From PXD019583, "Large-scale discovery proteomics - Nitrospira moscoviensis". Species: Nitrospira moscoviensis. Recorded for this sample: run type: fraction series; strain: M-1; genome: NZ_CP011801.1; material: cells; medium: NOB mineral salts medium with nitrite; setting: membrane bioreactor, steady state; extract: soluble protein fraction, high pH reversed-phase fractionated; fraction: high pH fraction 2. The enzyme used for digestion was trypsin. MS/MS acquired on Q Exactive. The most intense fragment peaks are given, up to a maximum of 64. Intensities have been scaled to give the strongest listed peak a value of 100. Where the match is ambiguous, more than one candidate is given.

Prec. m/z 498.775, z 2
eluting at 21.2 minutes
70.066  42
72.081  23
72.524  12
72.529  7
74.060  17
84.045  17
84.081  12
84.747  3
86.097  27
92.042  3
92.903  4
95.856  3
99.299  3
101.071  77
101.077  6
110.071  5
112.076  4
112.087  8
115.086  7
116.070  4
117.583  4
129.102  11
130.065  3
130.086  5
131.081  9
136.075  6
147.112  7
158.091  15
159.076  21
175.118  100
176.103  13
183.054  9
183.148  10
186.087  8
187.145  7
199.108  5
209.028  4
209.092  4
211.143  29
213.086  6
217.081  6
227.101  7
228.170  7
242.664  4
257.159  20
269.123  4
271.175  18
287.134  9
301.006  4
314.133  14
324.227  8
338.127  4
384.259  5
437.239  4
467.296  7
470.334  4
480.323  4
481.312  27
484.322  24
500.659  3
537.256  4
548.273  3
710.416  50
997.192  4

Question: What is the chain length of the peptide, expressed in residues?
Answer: Residues: 9.

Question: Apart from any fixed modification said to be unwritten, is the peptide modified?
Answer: Nope.

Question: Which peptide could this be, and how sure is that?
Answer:
1. TGQPEPLVR, 0.90

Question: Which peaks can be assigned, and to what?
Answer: {"y1 +R": 175.118, "y4 +PLV": 484.322, "y4^2": 242.664, "y6 +PE": 710.416, "b2 +TG": 159.076, "b3 +Q": 287.134, "y1-17": 158.091, "y2-17": 257.159, "y4-17": 467.296, "b3-18": 269.123, "a1": 74.060, "a2": 131.081, "internal PL-28": 183.148, "internal GQ": 186.087, "internal PE-28": 199.108, "internal PE-18": 209.092, "internal PL": 211.143, "internal PE": 227.101, "internal PEPL": 437.239, "imm. P": 70.066, "imm. V": 72.081, "imm. E-18": 84.045, "imm. L/I": 86.097, "imm. Q": 101.071, "imm. R-17": 112.087}